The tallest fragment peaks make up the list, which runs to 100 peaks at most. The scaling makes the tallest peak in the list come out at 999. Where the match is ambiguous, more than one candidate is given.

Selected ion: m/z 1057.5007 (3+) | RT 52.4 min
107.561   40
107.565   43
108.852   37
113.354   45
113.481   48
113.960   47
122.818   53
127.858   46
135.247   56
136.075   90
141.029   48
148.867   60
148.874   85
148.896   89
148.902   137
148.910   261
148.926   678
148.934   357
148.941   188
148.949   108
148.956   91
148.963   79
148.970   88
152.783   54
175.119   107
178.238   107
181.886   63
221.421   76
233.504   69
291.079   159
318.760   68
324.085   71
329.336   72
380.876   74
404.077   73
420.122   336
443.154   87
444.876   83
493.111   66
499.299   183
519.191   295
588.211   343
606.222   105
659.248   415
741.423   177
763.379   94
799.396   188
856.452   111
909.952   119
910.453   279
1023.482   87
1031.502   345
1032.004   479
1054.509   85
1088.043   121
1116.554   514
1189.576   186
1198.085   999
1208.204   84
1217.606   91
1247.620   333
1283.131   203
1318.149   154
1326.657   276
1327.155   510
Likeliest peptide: C[Pyro-carbamidomethyl]FEVSAVYGLGWGHVFNHRDDLEPINR
Chance of being right: 75%
Measured neutral mass: 3169.480 Da
Annotation: 136.075 [imm Y] | 175.119 [y1] | 291.079 [b2] | 420.122 [b3] | 499.299 [y4] | 519.191 [b4] | 588.211 [b5-H2O] | 606.222 [b5] | 659.248 [b6-H2O] | 741.423 [y6] | 763.379 [y12^2] | 856.452 [y7] | 909.952 [y15^2] | 1031.502 [y17^2] | 1032.004 [y17^2 13C] | 1088.043 [y18^2] | 1116.554 [y19^2] | 1189.576 [y20-NH3^2] | 1198.085 [y20^2] | 1247.620 [y21^2] | 1283.131 [y22^2] | 1318.149 [y23-NH3^2] | 1326.657 [y23^2] | 1327.155 [y23^2 13C]

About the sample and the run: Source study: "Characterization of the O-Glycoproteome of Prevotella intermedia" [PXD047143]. Material from Prevotella intermedia ATCC 25611 = DSM 20706 was analysed. Sample conditions: strain: ATCC 25611. enzyme=trypsin. These spectra were measured on Orbitrap Fusion Lumos.